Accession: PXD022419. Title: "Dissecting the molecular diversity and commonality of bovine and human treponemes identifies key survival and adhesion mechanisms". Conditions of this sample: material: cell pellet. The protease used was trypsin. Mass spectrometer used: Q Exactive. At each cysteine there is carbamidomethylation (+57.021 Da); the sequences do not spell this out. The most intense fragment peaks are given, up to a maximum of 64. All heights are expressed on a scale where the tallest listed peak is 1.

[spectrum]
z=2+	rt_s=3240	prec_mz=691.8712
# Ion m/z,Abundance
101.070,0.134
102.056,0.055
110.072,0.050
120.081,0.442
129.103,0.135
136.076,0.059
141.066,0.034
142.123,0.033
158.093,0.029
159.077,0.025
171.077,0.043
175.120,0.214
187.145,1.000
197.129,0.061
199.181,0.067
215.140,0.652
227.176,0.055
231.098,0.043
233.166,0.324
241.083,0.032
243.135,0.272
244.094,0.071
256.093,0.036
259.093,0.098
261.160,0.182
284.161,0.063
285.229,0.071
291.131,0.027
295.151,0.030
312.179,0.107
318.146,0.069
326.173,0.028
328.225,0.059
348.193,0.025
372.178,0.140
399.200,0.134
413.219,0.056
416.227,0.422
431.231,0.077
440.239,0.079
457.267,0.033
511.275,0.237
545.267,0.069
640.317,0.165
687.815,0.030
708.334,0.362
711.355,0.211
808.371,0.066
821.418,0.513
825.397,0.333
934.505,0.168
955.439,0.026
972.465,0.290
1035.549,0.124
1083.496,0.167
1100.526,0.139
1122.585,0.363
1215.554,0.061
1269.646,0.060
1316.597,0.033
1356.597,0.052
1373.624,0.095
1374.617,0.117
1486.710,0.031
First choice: IFSTIIYEPGSR (confidence 0.99)
PTMs: none | Monoisotopic mass: 1381.7242 Da | Precursor mass error: +2.7 ppm | Matched intensity: 39% | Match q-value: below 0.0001 | Order taken from the database: P9-S11
Ion assignments:
m/z 102.056: imm. E
m/z 120.081: imm. F
m/z 136.076: imm. Y
m/z 158.093: y1-NH3
m/z 175.120: y1
m/z 233.166: a2
m/z 261.160: b2
m/z 348.193: b3
m/z 399.200: y4-NH3
m/z 416.227: y4
m/z 431.231: b4-H2O
m/z 545.267: y5
m/z 708.334: y6
m/z 821.418: y7
m/z 934.505: y8
m/z 1035.549: y9
m/z 1122.585: y10
m/z 1269.646: y11
Likely interfering peptide: TLLEEIGTDQFNAEAQHR/3 at m/z 691.34, with b2 215.140, y2 312.179, b3 328.225, y3 440.239, b4 457.267, y4 511.275, y5 640.317, y6 711.355, y7 825.397, y8 972.465, y9 1100.526, y10 1215.554, y11 1316.597, y12 1373.624, y13 1486.710